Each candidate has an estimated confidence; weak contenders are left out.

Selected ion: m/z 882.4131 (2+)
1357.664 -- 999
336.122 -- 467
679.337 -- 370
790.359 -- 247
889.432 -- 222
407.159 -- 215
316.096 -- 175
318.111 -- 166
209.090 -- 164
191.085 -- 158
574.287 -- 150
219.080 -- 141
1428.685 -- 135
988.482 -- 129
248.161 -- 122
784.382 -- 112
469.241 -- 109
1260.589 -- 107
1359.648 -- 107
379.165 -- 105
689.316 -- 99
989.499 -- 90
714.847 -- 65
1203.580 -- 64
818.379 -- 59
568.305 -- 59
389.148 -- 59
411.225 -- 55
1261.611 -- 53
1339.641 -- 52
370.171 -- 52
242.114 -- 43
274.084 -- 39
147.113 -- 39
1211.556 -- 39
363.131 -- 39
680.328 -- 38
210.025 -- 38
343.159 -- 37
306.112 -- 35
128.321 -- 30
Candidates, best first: {"TSM(+15.99)APGSQVVTDYYTK": "high"}
Chemical formula: C76H118N18O28S
Mass error: +1.9 ppm
Bond coverage: 12 of 15
Source protein: Aconitate hydratase A (RAM_25225, A0A9R0NZK6)
Taxon: Amycolatopsis mediterranei
Neutral mass: 1762.812 Da
Residues whose order the peaks leave open: T1-M3, S7-Q8
Assigned peaks: 147.113 = y1, 191.085 = M(+15.99)A-CO internal, 219.080 = M(+15.99)A internal, 242.114 = PGS internal, 248.161 = y2, 306.112 = SM(+15.99)A internal, 318.111 = b3-H2O, 336.122 = b3, 343.159 = b4-CH4SO, 370.171 = PGSQ internal, 379.165 = a4, 389.148 = b4-H2O, 407.159 = b4, 411.225 = y3, 469.241 = PGSQV internal, 568.305 = PGSQVV internal, 574.287 = y4, 679.337 = y12++, 689.316 = y5, 714.847 = y13++, 790.359 = y6, 889.432 = y7, 988.482 = y8, 1203.580 = y10, 1260.589 = y11, 1339.641 = y12-H2O, 1357.664 = y12, 1428.685 = y13

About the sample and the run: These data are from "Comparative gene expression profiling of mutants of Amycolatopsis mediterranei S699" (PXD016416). Sample: Amycolatopsis mediterranei S699. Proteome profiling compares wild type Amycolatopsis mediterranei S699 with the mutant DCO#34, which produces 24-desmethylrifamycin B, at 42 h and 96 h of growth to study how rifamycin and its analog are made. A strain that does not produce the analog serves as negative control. Peptides were produced with trypsin as the protease. Tandem mass spectra were obtained on Q Exactive.